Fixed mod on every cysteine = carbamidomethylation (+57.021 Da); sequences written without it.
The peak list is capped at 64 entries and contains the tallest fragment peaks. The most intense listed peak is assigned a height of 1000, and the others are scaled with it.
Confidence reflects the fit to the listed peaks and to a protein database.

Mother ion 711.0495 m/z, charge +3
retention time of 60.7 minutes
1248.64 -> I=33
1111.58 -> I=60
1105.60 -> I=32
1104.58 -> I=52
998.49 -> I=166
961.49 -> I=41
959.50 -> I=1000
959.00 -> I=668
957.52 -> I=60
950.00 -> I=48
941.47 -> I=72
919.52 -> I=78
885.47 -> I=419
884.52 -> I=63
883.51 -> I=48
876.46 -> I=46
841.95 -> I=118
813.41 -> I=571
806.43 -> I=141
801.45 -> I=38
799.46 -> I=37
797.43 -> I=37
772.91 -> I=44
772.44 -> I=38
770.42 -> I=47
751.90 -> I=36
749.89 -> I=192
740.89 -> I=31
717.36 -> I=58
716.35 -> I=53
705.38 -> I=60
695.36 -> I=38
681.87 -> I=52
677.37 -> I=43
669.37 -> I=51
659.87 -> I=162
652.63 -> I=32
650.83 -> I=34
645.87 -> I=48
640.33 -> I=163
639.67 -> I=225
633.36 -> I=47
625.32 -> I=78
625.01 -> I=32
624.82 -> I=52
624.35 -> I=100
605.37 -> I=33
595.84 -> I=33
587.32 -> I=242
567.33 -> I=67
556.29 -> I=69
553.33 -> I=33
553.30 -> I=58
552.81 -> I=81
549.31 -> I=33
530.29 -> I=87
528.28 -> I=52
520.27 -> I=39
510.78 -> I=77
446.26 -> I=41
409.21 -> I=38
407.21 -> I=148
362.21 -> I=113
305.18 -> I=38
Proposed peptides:
#1 TLFSALHLHLGGAPEGPAGTGK (confidence 99%)
Monoisotopic mass: 2130.1222 Da; Precursor mass error: +2.1 ppm; Intensity explained: 80%; Bonds covered: 17 of 21; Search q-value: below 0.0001
Peak annotations:
305.18,y3
362.21,b3
407.21,y9^2
510.78,b9^2
520.27,b5
530.29,y6
556.29,y13^2
567.33,b10^2
587.32,y7
595.84,b11^2
624.35,b12^2
624.82,y14^2
625.32,y14^2 isotope
633.36,b6
639.67,y20^3
659.87,b13^2
705.38,p-NH3^3
716.35,y8
740.89,y16-H2O^2
749.89,y16^2
770.42,b7
772.91,b15^2
797.43,y17-H2O^2
806.43,y17^2
813.41,y9
841.95,y18^2
876.46,b18-H2O^2
883.51,b8
885.47,b18^2
941.47,y11
950.00,y20-H2O^2
959.00,y20^2
959.50,y20^2 isotope
998.49,y12
1111.58,y13
1248.64,y14

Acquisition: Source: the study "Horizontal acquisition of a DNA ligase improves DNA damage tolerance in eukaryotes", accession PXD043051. The sample was prepared from Adineta vaga. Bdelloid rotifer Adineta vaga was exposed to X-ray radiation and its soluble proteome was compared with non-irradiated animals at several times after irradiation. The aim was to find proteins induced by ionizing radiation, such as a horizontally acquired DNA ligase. The peptides result from digestion with trypsin. Data were collected on timsTOF Pro.